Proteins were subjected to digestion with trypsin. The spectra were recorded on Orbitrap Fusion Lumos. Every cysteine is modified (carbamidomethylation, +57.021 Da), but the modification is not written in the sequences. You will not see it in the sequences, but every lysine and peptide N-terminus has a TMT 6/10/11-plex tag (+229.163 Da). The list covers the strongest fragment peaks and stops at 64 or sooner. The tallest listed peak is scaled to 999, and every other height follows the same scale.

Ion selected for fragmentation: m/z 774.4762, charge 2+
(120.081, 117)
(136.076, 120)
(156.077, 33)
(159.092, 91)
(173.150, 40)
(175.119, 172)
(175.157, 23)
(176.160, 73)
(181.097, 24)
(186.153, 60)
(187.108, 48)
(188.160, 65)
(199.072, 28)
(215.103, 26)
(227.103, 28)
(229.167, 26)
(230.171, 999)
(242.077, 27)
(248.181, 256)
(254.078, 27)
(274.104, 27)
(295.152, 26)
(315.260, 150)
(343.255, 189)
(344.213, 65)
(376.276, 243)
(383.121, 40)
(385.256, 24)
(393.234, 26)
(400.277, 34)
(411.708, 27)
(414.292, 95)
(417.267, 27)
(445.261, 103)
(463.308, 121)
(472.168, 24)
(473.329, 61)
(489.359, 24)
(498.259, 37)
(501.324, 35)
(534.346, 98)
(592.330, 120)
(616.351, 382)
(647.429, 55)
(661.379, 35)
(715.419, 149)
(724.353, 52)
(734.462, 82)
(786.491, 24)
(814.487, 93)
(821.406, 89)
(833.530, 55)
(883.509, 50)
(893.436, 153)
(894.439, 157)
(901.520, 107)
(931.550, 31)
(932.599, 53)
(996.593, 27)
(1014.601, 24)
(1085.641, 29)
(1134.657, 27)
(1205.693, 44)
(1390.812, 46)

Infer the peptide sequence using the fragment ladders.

The 2+ precursor ion, m/z 774.4762, has neutral mass 1546.938 Da.

Stepping through the y ions from the C-terminus, beginning from water plus a proton (19.018):
y1 376.276: +357.258 = K(+229.16)
y2 463.308: +87.032 = S
y3 534.346: +71.038 = A
y4 647.429: +113.083 = L/I
y5 734.462: +87.033 = S
y6 833.530: +99.068 = V
y7 932.599: +99.069 = V
y9 1134.657: +202.058 = maybe A + M, or D + S; order not shown
y10 1205.693: +71.036 = A
Gap between the last y ion and the whole peptide (MH+): 342.25 = L/I with the terminal +229.16

Beginning at a proton (1.007), read the b ions from the N-terminus:
b1 343.255: +342.248 = L/I with the terminal +229.16
b2 414.292: +71.037 = A
b3 501.324: +87.032 = S
b4 616.351: +115.027 = D
b5 715.419: +99.068 = V
b6 814.487: +99.068 = V
b7 901.520: +87.033 = S
b8 1014.601: +113.081 = L/I
b9 1085.641: +71.040 = A
From the final b ion to the full peptide (MH+, water subtracted): 444.29 = maybe K(+229.16) + S; order not shown

Record: peptide IASDVVSLASK, matched; mass 1546.934 Da, calculated. These steps cannot tell L from I.

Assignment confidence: very high
Assigned peaks: 376.276 -> y_1 +K; 463.308 -> y_2 +S; 534.346 -> y_3 +A; 647.429 -> y_4 +L; 734.462 -> y_5 +S; 833.530 -> y_6 +V; 417.267 -> y_6++; 932.599 -> y_7 +V; 1134.657 -> y_9 +SD; 1205.693 -> y_10 +A; 343.255 -> b_1 +I; 414.292 -> b_2 +A; 501.324 -> b_3 +S; 616.351 -> b_4 +D; 715.419 -> b_5 +V; 814.487 -> b_6 +V; 901.520 -> b_7 +S; 1014.601 -> b_8 +L; 1085.641 -> b_9 +A; 883.509 -> b_7-H2O; 996.593 -> b_8-H2O; 315.260 -> a_1; 473.329 -> a_3; 786.491 -> a_6; 274.104 -> int ASD; 230.171 -> tag ion